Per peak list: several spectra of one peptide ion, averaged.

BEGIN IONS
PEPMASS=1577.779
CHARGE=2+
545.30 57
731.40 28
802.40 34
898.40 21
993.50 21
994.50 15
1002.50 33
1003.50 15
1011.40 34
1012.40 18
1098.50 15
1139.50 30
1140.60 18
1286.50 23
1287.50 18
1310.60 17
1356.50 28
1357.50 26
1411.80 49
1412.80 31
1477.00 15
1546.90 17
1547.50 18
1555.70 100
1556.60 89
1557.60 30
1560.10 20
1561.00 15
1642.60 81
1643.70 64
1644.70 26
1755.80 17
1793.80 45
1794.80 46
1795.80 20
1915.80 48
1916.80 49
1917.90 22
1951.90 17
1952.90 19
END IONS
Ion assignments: y14 (1555.70) | y14 13C (1556.60) | y15 (1642.60) | y15 13C (1643.70) | y5 (545.30) | y17 13C (1916.80) | b26^2 (1411.80) | y17 (1915.80) | y7 (802.40) | b10-H2O (1011.40) | y9 (1002.50) | y10 (1139.50) | y6 (731.40) | y25^2 (1356.50) | y11 (1286.50) | y8-NH3 (898.40) | y10 13C (1140.60) | y11 13C (1287.50) | y16 (1755.80) | a11 (1098.50) | y27^2 (1477.00) | y9 13C (1003.50)
Rank 1: TTIQGQEISAPIC[+57.0215]ISPTAFHSIAWPDGEK
P(correct): 0.99
Modified residues: carbamidomethylation on C13 | Formula: C140H216N36O45S | Explained intensity: 67% | Bonds covered: 13 of 28 | Source protein: 2-Hydroxyacid oxidase 2 (Hao2, Q07523) | Position in protein: 62-90

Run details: Derived from Rattus norvegicus. The method of fragmentation was CID. Fragments were measured at unit resolution, so match them within 0.5 m/z.